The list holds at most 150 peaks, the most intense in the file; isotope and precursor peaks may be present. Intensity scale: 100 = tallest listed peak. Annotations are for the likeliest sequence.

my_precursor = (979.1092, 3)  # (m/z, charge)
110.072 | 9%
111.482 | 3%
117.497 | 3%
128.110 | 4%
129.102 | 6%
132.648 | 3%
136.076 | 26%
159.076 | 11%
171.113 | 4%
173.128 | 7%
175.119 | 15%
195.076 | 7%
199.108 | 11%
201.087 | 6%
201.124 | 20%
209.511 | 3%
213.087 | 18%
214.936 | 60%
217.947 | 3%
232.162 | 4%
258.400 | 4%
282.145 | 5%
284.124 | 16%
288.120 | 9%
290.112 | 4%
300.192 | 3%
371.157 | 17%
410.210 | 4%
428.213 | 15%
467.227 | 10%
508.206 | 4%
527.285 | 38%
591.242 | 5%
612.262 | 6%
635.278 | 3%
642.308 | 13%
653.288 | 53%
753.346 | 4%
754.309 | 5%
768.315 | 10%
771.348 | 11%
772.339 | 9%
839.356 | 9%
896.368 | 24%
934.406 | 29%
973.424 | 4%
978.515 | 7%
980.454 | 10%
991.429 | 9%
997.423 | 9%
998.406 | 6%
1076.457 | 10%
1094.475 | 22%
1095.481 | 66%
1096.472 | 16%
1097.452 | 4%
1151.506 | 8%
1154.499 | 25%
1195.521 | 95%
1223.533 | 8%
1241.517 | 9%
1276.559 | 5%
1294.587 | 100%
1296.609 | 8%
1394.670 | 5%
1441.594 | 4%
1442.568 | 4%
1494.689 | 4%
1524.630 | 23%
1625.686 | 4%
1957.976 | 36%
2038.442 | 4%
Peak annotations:
m/z 1294.587: y12
m/z 1195.521: y11
m/z 653.288: y5
m/z 527.285: b6
m/z 934.406: b9
m/z 136.076: Imm-Y
m/z 1154.499: b11
m/z 896.368: y8
m/z 1524.630: b15-18
m/z 1094.475: y10
m/z 201.124: int(TV)
m/z 175.119: y1
m/z 428.213: b5
m/z 642.308: b7
m/z 199.108: b2
m/z 771.348: b8
m/z 159.076: int(TG)
m/z 467.227: y3
m/z 768.315: y6
m/z 1076.457: y10-18
m/z 991.429: b10
m/z 1241.517: b12
m/z 997.423: y9
m/z 288.120: int(SAE)
m/z 839.356: y7
m/z 1223.533: b12-18
m/z 173.128: int(TV-28)
m/z 201.087: int(AE)
m/z 282.145: b3-18
m/z 1276.559: y12-18
m/z 1494.689: y14
m/z 1441.594: b14
m/z 753.346: b8-18
m/z 973.424: p-17(3+)
m/z 410.210: b5-18
m/z 171.113: a2
m/z 635.278: y5-18
m/z 300.192: int(TVV)
Putative peptide: PTTGAVDEYGYSAETVVTPTGADGEYER
Conf.: very high, 99%
PTMs: none
Elemental formula: C126H187N31O50
Calculated monoisotopic mass: 2934.3043 Da
Mass error: +0.5 ppm
Share of listed intensity explained: 64%
Observed mass: 2934.306 Da
Peptide ends: one end was not made by the enzyme

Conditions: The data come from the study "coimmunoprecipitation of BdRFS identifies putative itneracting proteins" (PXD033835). Organism of origin: Brachypodium distachyon. Conditions of this sample: material: leaf; health: healthy; extract: co-immunoprecipitation eluate, in-gel trypsin digest. The digest was prepared with trypsin. Acquisition was done on Q Exactive HF. Fragment m/z values are singly charged equivalents where a charge could be assigned, and as recorded otherwise.